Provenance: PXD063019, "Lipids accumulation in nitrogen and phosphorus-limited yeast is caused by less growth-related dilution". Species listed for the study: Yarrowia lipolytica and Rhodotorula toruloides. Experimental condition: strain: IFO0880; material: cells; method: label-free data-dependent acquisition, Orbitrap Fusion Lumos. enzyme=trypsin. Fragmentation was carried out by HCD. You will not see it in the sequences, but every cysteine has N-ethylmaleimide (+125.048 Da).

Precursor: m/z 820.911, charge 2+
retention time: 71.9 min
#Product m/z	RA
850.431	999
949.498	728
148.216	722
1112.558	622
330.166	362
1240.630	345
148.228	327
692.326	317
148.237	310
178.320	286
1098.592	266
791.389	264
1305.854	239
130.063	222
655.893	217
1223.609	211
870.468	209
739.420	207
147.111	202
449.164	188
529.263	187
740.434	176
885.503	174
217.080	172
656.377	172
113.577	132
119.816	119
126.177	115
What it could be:
1) TDIAQYVGASLEVM(+15.99)K (confidence 99%)
Monoisotopic mass: 1639.8127 Da; Bond coverage: 7 of 14; Stretches of unproven order: T1-D2, G8-M14
Fragment annotation: y1 (147.111), b2 (217.080), b3 (330.166), b5 (529.263), b6 (692.326), b7 (791.389), y8 (850.431), y9-CH4SO (885.503), y9 (949.498), y10 (1112.558), y11-NH3 (1223.609), y11 (1240.630)